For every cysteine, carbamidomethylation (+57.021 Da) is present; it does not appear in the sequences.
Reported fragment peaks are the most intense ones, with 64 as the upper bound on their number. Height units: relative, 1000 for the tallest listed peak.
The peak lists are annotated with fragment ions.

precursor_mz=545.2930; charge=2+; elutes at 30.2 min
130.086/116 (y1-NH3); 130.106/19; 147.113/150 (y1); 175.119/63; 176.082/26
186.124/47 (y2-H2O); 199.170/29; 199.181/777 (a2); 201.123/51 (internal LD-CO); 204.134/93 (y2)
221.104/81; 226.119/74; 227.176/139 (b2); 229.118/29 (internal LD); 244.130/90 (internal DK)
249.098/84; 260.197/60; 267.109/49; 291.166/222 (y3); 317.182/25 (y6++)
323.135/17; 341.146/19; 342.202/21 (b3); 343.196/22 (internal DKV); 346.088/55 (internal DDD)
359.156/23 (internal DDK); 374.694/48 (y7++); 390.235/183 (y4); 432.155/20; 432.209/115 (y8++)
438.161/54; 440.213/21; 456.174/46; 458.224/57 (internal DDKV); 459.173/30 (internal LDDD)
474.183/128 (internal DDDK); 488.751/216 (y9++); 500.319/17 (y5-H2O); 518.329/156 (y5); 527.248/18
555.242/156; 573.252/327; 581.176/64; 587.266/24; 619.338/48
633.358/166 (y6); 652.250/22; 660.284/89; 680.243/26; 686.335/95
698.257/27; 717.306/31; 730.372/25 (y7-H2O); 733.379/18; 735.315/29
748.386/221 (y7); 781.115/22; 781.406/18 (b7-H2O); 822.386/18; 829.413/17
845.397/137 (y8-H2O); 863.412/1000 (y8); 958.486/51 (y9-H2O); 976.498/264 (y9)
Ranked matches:
1. LLDDDKVSGK (99%)
Calculated mass: 1088.5714 Da
Precursor error: +0.1 ppm
Bond coverage: 9 of 9
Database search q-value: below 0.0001
Protein match: Aldehyde dehydrogenase (KK1_032784, A0A151RT03)
Protein positions: 317-326
Taxon: Cajanus cajan

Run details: Sample source (organism): Cajanus cajan. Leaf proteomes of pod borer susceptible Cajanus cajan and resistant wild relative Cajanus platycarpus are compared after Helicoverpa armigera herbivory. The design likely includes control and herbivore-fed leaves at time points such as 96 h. The sample: material: leaf. The proteins had been digested by trypsin. Data acquired on Q Exactive HF.